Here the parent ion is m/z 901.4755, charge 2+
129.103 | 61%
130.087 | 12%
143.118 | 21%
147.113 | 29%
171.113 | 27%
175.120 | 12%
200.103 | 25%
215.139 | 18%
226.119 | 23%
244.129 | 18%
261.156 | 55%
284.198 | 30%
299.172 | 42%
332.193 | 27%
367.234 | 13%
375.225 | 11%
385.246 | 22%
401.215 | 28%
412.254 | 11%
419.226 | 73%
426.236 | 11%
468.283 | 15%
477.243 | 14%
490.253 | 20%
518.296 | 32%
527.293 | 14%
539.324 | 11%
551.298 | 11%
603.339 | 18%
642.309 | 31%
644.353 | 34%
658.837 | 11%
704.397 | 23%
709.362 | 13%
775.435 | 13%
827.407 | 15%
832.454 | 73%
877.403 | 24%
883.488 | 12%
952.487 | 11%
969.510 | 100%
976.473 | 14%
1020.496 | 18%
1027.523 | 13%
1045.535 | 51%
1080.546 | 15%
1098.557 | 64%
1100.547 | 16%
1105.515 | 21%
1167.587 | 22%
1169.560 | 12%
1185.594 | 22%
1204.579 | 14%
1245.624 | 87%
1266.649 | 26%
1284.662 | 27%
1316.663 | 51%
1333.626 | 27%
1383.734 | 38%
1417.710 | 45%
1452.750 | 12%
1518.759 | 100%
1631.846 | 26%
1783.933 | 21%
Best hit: GLITTAFEHGASVVSANK [very high, 99%]
Mods: none; Error: -0.3 ppm; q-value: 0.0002; Protein's organism: Streptomyces rimosus; Precursor neutral mass: 1800.936 Da; Order not fixed by the main ion series: G1-L2
Assignments:
y(1)-H2O	129.103
y(1)-NH3	130.087
a(2)	143.118
y(1)	147.113
b(2)	171.113
int IT	215.139
y(2)-NH3	244.129
y(2)	261.156
b(3)	284.198
y(3)	332.193
b(4)-H2O	367.234
b(4)	385.246
y(4)-H2O	401.215
y(4)	419.226
b(5)-H2O	468.283
y(5)	518.296
b(6)-H2O	539.324
y(13)++	658.837
b(7)	704.397
y(14)++	709.362
y(8)	775.435
y(9)	832.454
b(9)-H2O	952.487
y(10)	969.510
b(10)	1027.523
b(11)-H2O	1080.546
b(11)	1098.557
b(12)-H2O	1167.587
b(12)	1185.594
y(12)	1245.624
b(13)-H2O	1266.649
b(13)	1284.662
y(13)	1316.663
b(14)	1383.734
y(14)	1417.710
b(15)-H2O	1452.750
y(15)	1518.759
y(16)	1631.846

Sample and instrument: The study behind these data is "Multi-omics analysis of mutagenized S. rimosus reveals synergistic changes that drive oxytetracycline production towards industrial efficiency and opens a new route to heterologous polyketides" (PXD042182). Source species: Streptomyces rimosus subsp. rimosus. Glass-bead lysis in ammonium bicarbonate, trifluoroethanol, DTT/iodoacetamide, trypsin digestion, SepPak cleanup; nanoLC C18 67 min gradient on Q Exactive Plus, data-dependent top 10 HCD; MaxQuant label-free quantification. Experimental condition: material: cells. Digestion: trypsin. Fragment m/z values are singly charged equivalents where a charge could be assigned, and as recorded otherwise.